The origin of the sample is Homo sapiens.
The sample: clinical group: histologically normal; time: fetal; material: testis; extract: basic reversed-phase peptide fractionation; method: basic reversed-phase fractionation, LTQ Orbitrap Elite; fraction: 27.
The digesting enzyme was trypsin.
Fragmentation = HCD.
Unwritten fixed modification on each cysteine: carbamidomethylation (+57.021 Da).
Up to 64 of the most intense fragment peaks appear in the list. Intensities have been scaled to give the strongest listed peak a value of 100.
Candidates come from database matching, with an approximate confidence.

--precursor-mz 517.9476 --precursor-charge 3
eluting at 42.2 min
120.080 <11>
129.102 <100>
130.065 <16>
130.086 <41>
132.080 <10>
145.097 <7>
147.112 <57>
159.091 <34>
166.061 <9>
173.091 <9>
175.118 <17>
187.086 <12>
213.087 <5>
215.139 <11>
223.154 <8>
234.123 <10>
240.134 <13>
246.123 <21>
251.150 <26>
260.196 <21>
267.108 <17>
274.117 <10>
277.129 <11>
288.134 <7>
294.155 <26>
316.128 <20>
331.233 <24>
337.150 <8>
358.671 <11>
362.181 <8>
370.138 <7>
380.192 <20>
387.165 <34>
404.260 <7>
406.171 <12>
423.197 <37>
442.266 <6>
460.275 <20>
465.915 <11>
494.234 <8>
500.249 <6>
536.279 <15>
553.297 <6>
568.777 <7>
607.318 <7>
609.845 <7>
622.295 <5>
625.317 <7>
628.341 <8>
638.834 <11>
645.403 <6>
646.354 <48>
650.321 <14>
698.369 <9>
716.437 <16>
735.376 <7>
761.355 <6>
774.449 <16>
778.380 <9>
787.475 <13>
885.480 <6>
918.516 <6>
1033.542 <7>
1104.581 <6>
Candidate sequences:
#1 (carb)-LHELNQKWEALK (confidence 99%)
Mods: carbamylation on the N-terminus | Molecular formula: C70H110N20O20 | Intensity explained: 64% | Backbone bonds with an ion: 11 of 11 | Protein match: Spectrin alpha chain, non-erythrocytic 1 (SPTAN1, Q13813) | Measured neutral mass: 1550.821 Da | Order not fixed by the main ion series: none
Marked peaks:
147.112: y1 +K
260.196: y2 +L
331.233: y3 +A
460.275: y4 +E
646.354: y5 +W
774.449: y6 +K
698.369: y11(2+)
465.915: y11(3+)
294.155: b2 +(carb)-LH
423.197: b3 +E
536.279: b4 +L
650.321: b5 +N
778.380: b6 +Q
130.086: y1-17
442.266: y4-18
628.341: y5-18
885.480: y7-17
761.355: b6-17
129.102: a1
267.108: HE internal
288.134: WE-28 internal
316.128: WE internal
362.181: HEL-18 internal
380.192: HEL internal
387.165: WEA internal
494.234: HELN internal
500.249: WEAL internal
159.091: Imm-W